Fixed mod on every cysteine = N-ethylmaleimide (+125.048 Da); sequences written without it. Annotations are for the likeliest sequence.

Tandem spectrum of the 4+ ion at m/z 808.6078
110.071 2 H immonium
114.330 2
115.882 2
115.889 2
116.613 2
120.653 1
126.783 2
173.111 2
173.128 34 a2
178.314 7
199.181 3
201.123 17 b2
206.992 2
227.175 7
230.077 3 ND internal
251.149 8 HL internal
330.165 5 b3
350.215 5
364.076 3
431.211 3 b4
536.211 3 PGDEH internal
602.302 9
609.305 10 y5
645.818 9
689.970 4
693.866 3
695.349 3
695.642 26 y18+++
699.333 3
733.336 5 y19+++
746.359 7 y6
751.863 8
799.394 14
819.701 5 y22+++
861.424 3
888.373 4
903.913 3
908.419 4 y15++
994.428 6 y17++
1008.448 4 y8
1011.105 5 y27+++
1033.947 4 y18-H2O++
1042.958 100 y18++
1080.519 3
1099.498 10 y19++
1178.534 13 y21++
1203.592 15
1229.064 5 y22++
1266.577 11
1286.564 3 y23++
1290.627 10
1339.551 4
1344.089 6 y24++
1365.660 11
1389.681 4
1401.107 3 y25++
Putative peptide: TVETNDDTGTLPGDEHLDQNAFDHPAMYK
Confidence: 99%
Mods: none
Elemental formula: C137H203N37O52S
Cleavages seen: 14 of 28
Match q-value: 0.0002
Neutral mass: 3230.402 Da
Order not shown by the fragments: T1-V2, G9-T10, G13-D14, E15-A21, F22-D23, P25-K29

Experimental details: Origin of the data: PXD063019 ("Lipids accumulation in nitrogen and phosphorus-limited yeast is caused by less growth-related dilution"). Species in the dataset: Yarrowia lipolytica and Rhodotorula toruloides. Recorded for this sample: strain: IFO0880; material: cells; method: label-free data-dependent acquisition, Orbitrap Fusion Lumos. enzyme=trypsin. MS/MS fragmentation: HCD.